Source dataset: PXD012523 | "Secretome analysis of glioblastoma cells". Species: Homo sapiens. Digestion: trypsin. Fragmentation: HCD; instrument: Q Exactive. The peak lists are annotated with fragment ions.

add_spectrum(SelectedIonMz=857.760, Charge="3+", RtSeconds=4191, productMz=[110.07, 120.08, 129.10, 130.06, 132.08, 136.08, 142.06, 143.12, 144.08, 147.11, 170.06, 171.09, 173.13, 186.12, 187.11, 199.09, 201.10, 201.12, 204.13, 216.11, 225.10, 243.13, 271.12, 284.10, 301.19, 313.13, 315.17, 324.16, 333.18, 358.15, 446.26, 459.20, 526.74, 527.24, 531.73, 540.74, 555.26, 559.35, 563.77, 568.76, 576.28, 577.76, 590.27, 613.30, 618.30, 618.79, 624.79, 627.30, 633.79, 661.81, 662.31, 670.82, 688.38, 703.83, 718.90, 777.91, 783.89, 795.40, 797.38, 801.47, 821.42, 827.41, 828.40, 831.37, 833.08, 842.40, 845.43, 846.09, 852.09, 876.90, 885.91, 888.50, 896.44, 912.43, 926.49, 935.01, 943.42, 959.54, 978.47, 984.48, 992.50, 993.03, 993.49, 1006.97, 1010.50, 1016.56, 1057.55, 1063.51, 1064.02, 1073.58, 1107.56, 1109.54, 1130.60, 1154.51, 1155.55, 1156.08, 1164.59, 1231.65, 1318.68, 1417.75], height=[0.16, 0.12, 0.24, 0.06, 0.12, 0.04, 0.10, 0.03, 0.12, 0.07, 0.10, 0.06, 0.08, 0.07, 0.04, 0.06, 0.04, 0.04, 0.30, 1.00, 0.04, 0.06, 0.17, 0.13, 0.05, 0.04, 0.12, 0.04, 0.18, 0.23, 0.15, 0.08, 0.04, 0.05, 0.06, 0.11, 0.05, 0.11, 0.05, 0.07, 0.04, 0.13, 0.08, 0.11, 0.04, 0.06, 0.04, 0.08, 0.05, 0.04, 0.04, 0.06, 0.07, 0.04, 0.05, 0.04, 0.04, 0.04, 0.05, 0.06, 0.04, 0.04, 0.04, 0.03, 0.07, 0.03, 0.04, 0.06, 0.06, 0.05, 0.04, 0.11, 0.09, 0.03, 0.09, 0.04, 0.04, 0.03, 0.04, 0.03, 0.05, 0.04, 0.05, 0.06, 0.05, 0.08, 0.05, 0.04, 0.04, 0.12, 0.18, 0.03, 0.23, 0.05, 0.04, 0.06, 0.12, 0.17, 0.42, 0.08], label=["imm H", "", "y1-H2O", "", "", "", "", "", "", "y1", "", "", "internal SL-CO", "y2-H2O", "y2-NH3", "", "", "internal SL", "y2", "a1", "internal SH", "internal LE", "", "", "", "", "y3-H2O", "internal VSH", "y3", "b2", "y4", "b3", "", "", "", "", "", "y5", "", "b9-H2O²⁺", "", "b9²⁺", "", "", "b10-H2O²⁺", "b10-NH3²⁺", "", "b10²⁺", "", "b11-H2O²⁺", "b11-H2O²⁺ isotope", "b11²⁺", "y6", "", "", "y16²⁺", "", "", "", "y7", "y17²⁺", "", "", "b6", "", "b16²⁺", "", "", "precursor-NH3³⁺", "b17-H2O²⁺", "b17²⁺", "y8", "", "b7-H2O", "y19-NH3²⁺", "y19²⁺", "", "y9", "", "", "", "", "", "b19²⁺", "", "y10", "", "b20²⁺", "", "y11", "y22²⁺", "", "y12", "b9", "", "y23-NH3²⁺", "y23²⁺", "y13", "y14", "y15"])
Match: (+57.02)-WNTEDKVSHVSTGGGASLELLEGK
Posterior probability: 0.80
Other candidates: something else - 0.20